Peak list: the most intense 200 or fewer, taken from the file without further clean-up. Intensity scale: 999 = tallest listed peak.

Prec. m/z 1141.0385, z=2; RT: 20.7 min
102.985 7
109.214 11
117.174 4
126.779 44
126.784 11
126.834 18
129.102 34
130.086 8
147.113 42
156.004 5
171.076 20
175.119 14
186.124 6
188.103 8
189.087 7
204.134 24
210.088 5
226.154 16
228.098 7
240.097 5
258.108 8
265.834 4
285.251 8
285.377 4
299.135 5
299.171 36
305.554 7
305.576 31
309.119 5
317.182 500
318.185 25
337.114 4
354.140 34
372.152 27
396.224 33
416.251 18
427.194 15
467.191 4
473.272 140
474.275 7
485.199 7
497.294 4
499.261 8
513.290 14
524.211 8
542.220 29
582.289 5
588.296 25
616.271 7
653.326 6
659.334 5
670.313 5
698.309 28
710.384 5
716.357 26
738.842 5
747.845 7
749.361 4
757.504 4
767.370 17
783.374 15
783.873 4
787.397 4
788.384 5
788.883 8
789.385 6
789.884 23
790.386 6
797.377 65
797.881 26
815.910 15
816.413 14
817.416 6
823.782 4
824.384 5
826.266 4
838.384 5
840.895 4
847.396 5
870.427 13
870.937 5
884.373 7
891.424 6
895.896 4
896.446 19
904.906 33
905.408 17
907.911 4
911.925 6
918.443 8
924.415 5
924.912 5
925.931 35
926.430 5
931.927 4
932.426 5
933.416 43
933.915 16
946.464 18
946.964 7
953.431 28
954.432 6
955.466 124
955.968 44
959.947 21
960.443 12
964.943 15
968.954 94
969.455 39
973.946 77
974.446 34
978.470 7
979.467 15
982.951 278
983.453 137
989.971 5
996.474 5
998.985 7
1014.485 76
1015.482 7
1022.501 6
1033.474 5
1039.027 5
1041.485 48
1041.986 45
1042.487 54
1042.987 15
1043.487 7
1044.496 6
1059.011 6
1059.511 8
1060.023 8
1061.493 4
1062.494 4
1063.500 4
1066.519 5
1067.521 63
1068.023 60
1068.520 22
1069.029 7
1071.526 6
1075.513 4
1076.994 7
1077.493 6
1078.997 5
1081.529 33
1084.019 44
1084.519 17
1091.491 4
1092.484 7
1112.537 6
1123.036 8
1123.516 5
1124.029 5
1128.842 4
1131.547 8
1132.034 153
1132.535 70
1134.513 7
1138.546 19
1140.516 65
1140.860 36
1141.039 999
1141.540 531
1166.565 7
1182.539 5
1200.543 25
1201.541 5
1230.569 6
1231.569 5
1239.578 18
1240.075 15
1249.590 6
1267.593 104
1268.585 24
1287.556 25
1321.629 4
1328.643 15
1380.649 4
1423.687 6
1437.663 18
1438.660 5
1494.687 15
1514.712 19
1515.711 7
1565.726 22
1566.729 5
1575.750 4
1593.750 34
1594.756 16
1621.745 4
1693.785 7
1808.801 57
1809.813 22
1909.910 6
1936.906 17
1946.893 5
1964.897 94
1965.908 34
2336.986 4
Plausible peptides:
1. GGP(ox)GSP(ox)GPKGEKGEP(ox)GGAGADGVP(ox)GK (moderate)
Ions assigned: 1141.04 is p++, 1141.54 is p++ M+1, 317.18 is y3+, 982.95 is b23++, 1132.03 is p-H2O++, 473.27 is y5+, 983.45 is b23++ M+1, 955.47 is y21++, 1267.59 is b14+, 1964.90 is b23+, 973.95 is b23-H2O++, 1014.49 is y12+, 1132.54 is p-H2O++ M+1, 1808.80 is b21+, 1084.02 is y24++, 955.97 is y21++ M+1, 933.42 is b22++, 147.11 is y1+, 299.17 is y3-H2O+, 129.10 is y1-H2O+, 354.14 is b5-H2O+, 1965.91 is b23+ M+1, 974.45 is b23-H2O++ M+1, 1081.53 is b12+, 396.22 is P(ox)GPK internal, 904.91 is b21++, 542.22 is b7+, 953.43 is b11+, 372.15 is b5+, 716.36 is y8+, 1200.54 is y14+, 318.19 is y3+ M+1, 588.30 is y6+, 1268.59 is b14+ M+1, 204.13 is y2+, 1809.81 is b21+ M+1, 1565.73 is b18+, 171.08 is GP(ox) internal, 1514.71 is y17+, 1138.55 is b13+, 1437.66 is b16+, 946.46 is y21-H2O++, 416.25 is y4+, 1084.52 is y24++ M+1, 1936.91 is a23+, 905.41 is b21++ M+1, 767.37 is b9+, 933.92 is b22++ M+1, 226.15 is PK internal, 427.19 is P(ox)GGAGA internal, 1494.69 is b17+, 1328.64 is y15+, 870.43 is y19++, 524.21 is b7-H2O+, 258.11 is P(ox)GS internal, 130.09 is y1-NH3+, 946.96 is y21-H2O++ M+1, 1015.48 is y12+ M+1, 474.28 is y5+ M+1, 998.99 is y22++, 485.20 is b6+, 228.10 is b3+, 1693.79 is b20+, 747.85 is b17++, 1515.71 is y17+ M+1, 954.43 is b11+ M+1, 1909.91 is y21+, 1249.59 is b14-H2O+, 186.12 is y2-H2O+, 1112.54 is y25++, 210.09 is b3-H2O+, 838.38 is b20-H2O++, 582.29 is P(ox)GPKGE internal, 299.14 is P(ox)GGA internal, 989.97 is y22-H2O++, 240.10 is P(ox)GS-H2O internal, 996.47 is y12-H2O+, 824.38 is b10+, 1438.66 is b16+ M+1, 1182.54 is y14-H2O+, 1201.54 is y14+ M+1, 924.42 is b22-H2O++, 659.33 is y7+, 738.84 is b17-H2O++, 1946.89 is b23-H2O+, 924.91 is b22-H2O++ M+1, 870.94 is y19++ M+1, 847.40 is b20++, 1566.73 is b18+ M+1, 1380.65 is b15+, 1075.51 is y24-NH3++, 895.90 is b21-H2O++, 467.19 is b6-H2O+, 787.40 is y9+, 749.36 is b9-H2O+

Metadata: Species: Mus musculus. Bone/cartilage: DTT/IAA, 4 M GuHCl, trypsin; plasma and cryomilled skin: urea/SDS extraction, methanol/chloroform precipitation, trypsin; C18 SPE. Nano-LC (50 cm EASY-Spray, 60 min gradient) on Orbitrap Fusion Lumos or Q Exactive HF. Experimental condition: treatment: pulsed SILAC heavy lysine diet. The enzyme used for digestion was trypsin. Which fragmentation method? HCD.